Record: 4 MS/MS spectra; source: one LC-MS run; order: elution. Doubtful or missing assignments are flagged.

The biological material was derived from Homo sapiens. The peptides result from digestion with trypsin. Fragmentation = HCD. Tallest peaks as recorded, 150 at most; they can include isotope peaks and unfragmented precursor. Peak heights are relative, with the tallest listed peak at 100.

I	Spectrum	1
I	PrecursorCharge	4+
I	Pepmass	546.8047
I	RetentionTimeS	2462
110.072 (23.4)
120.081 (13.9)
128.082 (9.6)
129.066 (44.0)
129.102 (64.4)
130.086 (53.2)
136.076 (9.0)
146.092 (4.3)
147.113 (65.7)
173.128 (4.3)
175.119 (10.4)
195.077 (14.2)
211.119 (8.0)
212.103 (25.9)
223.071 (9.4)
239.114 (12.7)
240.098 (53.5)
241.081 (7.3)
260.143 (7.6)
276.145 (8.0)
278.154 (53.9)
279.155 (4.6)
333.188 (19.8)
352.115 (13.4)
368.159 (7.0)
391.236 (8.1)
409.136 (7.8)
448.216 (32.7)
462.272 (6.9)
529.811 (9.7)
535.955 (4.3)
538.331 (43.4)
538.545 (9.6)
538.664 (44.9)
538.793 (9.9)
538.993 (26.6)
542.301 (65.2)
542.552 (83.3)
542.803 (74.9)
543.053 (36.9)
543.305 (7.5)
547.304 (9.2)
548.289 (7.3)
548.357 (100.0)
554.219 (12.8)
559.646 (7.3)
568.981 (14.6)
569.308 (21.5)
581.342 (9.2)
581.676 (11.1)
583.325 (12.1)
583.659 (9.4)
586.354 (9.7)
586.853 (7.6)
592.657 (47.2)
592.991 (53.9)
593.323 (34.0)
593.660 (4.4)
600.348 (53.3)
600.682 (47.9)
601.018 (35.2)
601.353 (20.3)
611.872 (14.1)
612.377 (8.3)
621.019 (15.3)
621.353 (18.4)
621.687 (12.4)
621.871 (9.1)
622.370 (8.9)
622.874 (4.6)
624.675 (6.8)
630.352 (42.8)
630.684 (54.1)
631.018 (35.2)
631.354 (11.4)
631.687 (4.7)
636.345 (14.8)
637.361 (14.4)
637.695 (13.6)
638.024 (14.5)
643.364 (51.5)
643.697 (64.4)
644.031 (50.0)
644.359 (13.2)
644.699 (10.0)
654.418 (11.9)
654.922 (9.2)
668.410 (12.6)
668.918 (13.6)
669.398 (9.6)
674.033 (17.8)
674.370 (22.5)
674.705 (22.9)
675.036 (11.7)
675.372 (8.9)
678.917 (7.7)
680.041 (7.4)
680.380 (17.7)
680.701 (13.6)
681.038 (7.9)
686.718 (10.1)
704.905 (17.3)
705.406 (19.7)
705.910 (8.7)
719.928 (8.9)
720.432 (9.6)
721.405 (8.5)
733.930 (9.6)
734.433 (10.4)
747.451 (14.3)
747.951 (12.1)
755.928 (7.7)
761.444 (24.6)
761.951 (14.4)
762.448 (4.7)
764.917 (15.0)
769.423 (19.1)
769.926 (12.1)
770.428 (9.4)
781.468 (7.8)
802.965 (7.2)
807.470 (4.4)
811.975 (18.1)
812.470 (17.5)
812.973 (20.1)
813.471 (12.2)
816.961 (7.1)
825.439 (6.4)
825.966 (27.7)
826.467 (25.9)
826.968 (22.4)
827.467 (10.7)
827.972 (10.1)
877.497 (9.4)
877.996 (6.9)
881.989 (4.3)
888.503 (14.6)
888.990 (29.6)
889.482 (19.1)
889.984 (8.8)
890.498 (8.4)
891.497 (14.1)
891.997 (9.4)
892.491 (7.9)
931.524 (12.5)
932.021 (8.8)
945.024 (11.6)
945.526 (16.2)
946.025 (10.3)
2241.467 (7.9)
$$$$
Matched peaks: 147.11 y(1)+, 278.15 y(2)+, 391.24 y(3)+, 462.27 y(4)+, 529.81 y(9)++, 586.35 y(10)++, 621.87 y(11)++, 538.33 y(14)+++, 581.34 y(15)+++, 600.35 y(16)+++, 643.36 y(17)+++, 680.04 b(18)+++, 129.10 y(1)-H2O+, 130.09 y(1)-NH3+, 260.14 y(2)-H2O+, 239.11 b(2)-H2O+, 240.10 b(2)-NH3+, 368.16 b(3)-H2O+, 554.22 b(5)-H2O+, 945.02 b(17)-H2O++, 542.30 prec-H2O++++, 542.55 prec-NH3++++, 279.16 y(2)+ iso1, 538.66 y(14)+++ iso1, 538.99 y(14)+++ iso2, 542.80 prec-NH3++++ iso1, 543.05 prec-NH3++++ iso2, 543.31 prec-NH3++++ iso3, 581.68 y(15)+++ iso1, 586.85 y(10)++ iso1, 600.68 y(16)+++ iso1, 601.02 y(16)+++ iso2, 601.35 y(16)+++ iso3, 622.37 y(11)++ iso1, 622.87 y(11)++ iso2, 643.70 y(17)+++ iso1, 644.03 y(17)+++ iso2, 680.38 b(18)+++ iso1, 945.53 b(17)-H2O++ iso1, 946.03 b(17)-H2O++ iso2
Proposed peptides:
  QQEGETRLALVQRNVAIMK - 0.99
Bonds covered: 11 of 18
Measured neutral mass: 2183.190 Da
Order taken from the database: T6-L8, V11-V15

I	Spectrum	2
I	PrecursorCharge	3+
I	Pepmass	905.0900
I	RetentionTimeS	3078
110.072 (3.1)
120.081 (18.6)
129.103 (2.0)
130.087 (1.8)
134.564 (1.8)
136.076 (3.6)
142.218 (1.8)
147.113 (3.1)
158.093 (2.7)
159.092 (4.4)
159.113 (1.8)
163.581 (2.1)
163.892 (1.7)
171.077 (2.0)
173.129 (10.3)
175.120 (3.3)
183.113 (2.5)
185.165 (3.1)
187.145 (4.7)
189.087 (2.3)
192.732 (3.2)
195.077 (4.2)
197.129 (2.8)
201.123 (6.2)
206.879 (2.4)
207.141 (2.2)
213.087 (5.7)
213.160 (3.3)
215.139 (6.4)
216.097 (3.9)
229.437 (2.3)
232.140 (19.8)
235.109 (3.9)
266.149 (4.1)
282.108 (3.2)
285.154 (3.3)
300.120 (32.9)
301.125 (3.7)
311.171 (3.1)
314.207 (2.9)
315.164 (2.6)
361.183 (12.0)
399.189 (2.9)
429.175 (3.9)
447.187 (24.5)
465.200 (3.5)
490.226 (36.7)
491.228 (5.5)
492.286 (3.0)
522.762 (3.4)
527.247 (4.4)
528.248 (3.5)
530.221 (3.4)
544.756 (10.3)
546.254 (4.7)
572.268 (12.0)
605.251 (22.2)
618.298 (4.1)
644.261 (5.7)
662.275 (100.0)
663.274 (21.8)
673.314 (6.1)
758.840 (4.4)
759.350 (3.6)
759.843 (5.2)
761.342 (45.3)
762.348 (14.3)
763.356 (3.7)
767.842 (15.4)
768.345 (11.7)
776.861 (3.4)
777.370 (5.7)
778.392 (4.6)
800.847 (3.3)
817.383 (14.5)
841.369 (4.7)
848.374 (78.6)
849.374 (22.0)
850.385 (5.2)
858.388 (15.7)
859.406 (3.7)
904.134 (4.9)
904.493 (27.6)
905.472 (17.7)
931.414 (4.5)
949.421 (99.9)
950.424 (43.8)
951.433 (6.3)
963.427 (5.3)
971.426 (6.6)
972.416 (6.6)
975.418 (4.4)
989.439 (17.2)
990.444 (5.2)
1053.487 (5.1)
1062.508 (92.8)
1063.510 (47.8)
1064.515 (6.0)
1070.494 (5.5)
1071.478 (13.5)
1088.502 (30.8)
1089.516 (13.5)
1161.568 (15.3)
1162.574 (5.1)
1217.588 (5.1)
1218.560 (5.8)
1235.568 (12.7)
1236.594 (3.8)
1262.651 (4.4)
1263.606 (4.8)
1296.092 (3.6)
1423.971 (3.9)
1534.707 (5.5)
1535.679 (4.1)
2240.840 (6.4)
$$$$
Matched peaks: 175.12 y(1)+, 232.14 y(2)+, 361.18 y(3)+, 490.23 y(4)+, 605.25 y(5)+, 662.28 y(6)+, 761.34 y(7)+, 848.37 y(8)+, 949.42 y(9)+, 1062.51 y(10)+, 1161.57 y(11)+, 215.14 b(2)+, 572.27 b(5)+, 673.31 b(6)+, 858.39 b(8)+, 989.44 b(9)+, 1088.50 b(10)+, 1235.57 b(11)+, 158.09 y(1)-NH3+, 644.26 y(6)-H2O+, 931.41 y(9)-H2O+, 197.13 b(2)-H2O+, 311.17 b(3)-H2O+, 841.37 b(8)-NH3+, 971.43 b(9)-H2O+, 972.42 b(9)-NH3+, 1070.49 b(10)-H2O+, 1071.48 b(10)-NH3+, 1535.68 b(14)-NH3+, 187.15 a(2)+, 171.08 internal TS-H2O, 173.13 internal TV-CO, 183.11 internal TV-H2O, 185.17 internal VI-CO, 189.09 internal TS, 201.12 internal TV, 213.16 internal VI, 216.10 internal TN, 235.11 internal FS, 314.21 internal TVI, 465.20 internal FSET, 120.08 imm(F), 491.23 y(4)+ iso1, 663.27 y(6)+ iso1, 762.35 y(7)+ iso1, 763.36 y(7)+ iso2, 849.37 y(8)+ iso1, 950.42 y(9)+ iso1, 951.43 y(9)+ iso2, 990.44 b(9)+ iso1, 1063.51 y(10)+ iso1, 1064.52 y(10)+ iso2, 1162.57 y(11)+ iso1
Proposed peptides:
  ITNN[+0.9840]QTGQMVFSETVITSVGDEEGR - 0.50
  ITNNQ[+0.9840]TGQMVFSETVITSVGDEEGR - 0.40
Measured neutral mass: 2712.248 Da

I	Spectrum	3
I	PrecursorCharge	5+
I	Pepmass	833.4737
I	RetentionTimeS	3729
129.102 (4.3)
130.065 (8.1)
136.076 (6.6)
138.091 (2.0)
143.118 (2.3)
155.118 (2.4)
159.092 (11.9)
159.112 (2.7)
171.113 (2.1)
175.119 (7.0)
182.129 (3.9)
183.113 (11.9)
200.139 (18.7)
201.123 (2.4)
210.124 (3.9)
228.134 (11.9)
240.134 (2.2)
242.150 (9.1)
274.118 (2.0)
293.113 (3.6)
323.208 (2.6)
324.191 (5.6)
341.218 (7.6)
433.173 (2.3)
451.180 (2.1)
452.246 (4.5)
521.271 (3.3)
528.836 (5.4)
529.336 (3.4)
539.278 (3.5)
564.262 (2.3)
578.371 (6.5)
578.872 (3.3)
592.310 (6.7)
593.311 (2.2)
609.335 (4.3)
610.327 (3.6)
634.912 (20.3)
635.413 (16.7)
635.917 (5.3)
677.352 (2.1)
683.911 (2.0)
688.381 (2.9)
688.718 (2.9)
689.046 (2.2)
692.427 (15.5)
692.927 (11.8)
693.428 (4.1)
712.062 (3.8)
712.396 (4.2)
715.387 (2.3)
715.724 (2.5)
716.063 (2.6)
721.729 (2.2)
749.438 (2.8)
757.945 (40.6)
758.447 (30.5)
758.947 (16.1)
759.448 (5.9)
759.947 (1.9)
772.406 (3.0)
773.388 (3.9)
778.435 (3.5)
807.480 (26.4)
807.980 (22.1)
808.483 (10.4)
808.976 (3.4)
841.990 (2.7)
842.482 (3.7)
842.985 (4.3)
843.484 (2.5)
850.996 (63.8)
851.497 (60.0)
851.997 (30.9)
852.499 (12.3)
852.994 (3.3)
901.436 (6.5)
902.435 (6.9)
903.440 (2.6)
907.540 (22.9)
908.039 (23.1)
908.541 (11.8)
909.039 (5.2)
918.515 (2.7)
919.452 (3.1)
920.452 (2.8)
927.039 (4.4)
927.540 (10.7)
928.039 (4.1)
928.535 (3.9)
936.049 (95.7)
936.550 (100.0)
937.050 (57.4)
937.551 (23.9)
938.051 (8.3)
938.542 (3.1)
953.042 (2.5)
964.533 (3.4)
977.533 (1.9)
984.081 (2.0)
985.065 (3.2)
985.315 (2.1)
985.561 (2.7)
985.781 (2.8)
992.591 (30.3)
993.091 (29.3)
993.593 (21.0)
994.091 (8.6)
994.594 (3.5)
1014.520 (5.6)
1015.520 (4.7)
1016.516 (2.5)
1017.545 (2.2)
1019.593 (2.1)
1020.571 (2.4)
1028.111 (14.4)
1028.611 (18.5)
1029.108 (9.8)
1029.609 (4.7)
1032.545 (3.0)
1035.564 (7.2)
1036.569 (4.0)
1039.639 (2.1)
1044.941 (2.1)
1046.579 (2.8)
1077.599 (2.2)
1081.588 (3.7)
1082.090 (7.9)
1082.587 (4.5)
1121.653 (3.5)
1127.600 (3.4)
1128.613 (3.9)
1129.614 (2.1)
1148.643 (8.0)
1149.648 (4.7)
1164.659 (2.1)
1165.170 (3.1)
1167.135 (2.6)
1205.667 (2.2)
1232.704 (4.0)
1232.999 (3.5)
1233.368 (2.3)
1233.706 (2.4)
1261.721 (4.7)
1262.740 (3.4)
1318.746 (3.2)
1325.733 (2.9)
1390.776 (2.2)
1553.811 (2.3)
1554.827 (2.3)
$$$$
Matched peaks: 175.12 y(1)+, 528.84 y(9)++, 578.37 y(10)++, 634.91 y(11)++, 692.43 y(12)++, 807.48 y(14)++, 851.00 y(15)++, 907.54 y(16)++, 936.05 y(17)++, 992.59 y(18)++, 1028.11 y(19)++, 1164.66 y(21)++, 228.13 b(2)+, 341.22 b(3)+, 919.45 b(8)+, 1032.55 b(9)+, 757.95 b(13)++, 918.52 b(16)++, 1039.64 y(9)-NH3+, 683.91 y(12)-NH3++, 841.99 y(15)-H2O++, 842.48 y(15)-NH3++, 927.04 y(17)-H2O++, 927.54 y(17)-NH3++, 984.08 y(18)-NH3++, 1019.59 y(19)-NH3++, 210.12 b(2)-H2O+, 323.21 b(3)-H2O+, 324.19 b(3)-NH3+, 452.25 b(4)-NH3+, 539.28 b(5)-NH3+, 609.34 b(6)-H2O+, 772.41 b(7)-H2O+, 773.39 b(7)-NH3+, 901.44 b(8)-H2O+, 1014.52 b(9)-H2O+, 1127.60 b(10)-H2O+, 749.44 b(13)-NH3++, 1081.59 b(19)-H2O++, 1167.14 b(21)-NH3++, 200.14 a(2)+, 143.12 internal IG-CO, 171.11 internal IG, 183.11 internal LS-H2O, 201.12 internal LS, 242.15 internal IQ, 274.12 internal SW, 293.11 internal YE, 433.17 internal SVMD, 451.18 internal SAYE, 136.08 imm(Y), 159.09 imm(W), 529.34 y(9)++ iso1, 578.87 y(10)++ iso1, 635.41 y(11)++ iso1, 635.92 y(11)++ iso2, 692.93 y(12)++ iso1, 693.43 y(12)++ iso2, 758.45 b(13)++ iso1, 758.95 b(13)++ iso2, 759.45 b(13)++ iso3, 807.98 y(14)++ iso1, 808.48 y(14)++ iso2, 842.99 y(15)-NH3++ iso1, 843.48 y(15)-NH3++ iso2, 851.50 y(15)++ iso1, 852.00 y(15)++ iso2, 852.50 y(15)++ iso3, 902.44 b(8)-H2O+ iso1, 903.44 b(8)-H2O+ iso2, 908.04 y(16)++ iso1, 908.54 y(16)++ iso2, 909.04 y(16)++ iso3, 920.45 b(8)+ iso1, 928.04 y(17)-NH3++ iso1, 928.54 y(17)-NH3++ iso2, 936.55 y(17)++ iso1, 937.05 y(17)++ iso2, 937.55 y(17)++ iso3, 993.09 y(18)++ iso1, 993.59 y(18)++ iso2, 994.09 y(18)++ iso3, 1015.52 b(9)-H2O+ iso1, 1016.52 b(9)-H2O+ iso2, 1028.61 y(19)++ iso1, 1029.11 y(19)++ iso2, 1029.61 y(19)++ iso3, 1082.09 b(19)-H2O++ iso1, 1082.59 b(19)-H2O++ iso2, 1128.61 b(10)-H2O+ iso1, 1129.61 b(10)-H2O+ iso2, 1165.17 y(21)++ iso1
Proposed peptides:
  QVIQSAYEIIKLKGYTSWAIGLSVMDLVGSILKNLRR - 0.99
Bonds covered: 17 of 36
Measured neutral mass: 4162.332 Da
Order taken from the database: Q1-V2, Q4-E8, I10-K13, G14-T16, S17-W18, V24-M25, G29-R36

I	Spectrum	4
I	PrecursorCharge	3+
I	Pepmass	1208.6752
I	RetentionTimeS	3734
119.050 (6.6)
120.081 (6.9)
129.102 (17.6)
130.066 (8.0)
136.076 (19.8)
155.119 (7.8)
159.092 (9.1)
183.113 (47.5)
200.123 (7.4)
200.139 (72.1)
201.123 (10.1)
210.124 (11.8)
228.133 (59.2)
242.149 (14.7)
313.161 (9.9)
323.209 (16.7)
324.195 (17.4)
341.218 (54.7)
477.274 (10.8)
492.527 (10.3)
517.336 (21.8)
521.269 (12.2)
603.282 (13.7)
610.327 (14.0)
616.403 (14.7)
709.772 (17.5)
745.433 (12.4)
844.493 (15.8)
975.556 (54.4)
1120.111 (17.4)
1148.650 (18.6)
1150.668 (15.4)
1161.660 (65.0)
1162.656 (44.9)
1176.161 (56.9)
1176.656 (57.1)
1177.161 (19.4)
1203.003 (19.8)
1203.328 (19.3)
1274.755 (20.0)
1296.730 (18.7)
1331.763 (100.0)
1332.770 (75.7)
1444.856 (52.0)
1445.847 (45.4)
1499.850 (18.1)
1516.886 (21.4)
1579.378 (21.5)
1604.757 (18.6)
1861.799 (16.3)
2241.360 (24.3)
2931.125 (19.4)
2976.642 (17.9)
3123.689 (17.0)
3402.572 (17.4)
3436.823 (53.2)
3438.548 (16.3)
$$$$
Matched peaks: 517.34 y(5)+, 616.40 y(6)+, 975.56 y(9)+, 1161.66 y(11)+, 1274.76 y(12)+, 1331.76 y(13)+, 1444.86 y(14)+, 1176.16 y(22)++, 228.13 b(2)+, 341.22 b(3)+, 129.10 y(1)-H2O+, 210.12 b(2)-H2O+, 323.21 b(3)-H2O+, 324.20 b(3)-NH3+, 610.33 b(6)-NH3+, 200.14 a(2)+, 1203.00 prec-NH3+++, 183.11 internal LS-H2O, 201.12 internal LS, 242.15 internal IQ, 136.08 imm(Y), 159.09 imm(W), 1162.66 y(11)+ iso1, 1176.66 y(22)++ iso1, 1177.16 y(22)++ iso2, 1203.33 prec-NH3+++ iso1, 1332.77 y(13)+ iso1
Proposed peptides:
  QVIQSAYEIIKLKGYTSWAIGLSVMDLVGSILK - 0.90
Bonds covered: 10 of 32
Measured neutral mass: 3623.004 Da
Order taken from the database: Q1-V2, Q4-K11, L12-A19, S23-V24, M25-L27, G29-K33